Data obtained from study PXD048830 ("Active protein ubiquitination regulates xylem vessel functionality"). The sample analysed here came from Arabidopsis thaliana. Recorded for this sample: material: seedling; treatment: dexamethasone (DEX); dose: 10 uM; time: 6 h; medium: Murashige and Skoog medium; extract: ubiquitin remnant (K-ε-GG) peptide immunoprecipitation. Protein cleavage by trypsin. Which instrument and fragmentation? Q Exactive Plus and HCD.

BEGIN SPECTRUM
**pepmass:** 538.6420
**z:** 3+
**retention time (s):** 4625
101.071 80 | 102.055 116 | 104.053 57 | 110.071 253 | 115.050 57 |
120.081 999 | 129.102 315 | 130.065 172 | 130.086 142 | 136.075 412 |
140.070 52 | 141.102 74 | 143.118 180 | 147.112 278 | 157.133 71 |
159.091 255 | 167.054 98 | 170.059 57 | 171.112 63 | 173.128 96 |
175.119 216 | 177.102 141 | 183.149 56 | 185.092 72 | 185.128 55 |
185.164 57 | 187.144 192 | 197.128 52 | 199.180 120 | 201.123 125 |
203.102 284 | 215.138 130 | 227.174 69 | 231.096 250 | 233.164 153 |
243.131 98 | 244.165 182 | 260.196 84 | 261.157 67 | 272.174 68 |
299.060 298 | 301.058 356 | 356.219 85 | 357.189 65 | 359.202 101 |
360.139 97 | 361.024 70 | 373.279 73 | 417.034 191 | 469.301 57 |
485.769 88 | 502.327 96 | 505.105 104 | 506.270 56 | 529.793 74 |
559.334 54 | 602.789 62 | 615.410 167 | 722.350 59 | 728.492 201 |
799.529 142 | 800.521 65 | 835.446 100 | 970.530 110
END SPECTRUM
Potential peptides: {"TEEVNK[+114.0429]ALLELIK": "high, 99%"}
Modified residues: a diglycine remnant of ubiquitin on K6
Theoretical neutral mass: 1612.9036 Da
Mass error: +0.4 ppm
Backbone bonds with an ion: 9 of 12
Precursor neutral mass: 1612.904 Da
Residues the ladder does not order: T1-E2, V4-K6
Labelled peaks: [(102.055, "imm. E"), (129.102, "y1-H2O"), (130.086, "y1-NH3"), (147.112, "y1"), (187.144, "y3^2+"), (203.102, "a2"), (231.096, "b2"), (260.196, "y2"), (356.219, "internal LLE"), (360.139, "b3"), (373.279, "y3"), (469.301, "internal LLEL"), (502.327, "y4"), (615.410, "y5"), (728.492, "y6"), (799.529, "y7")]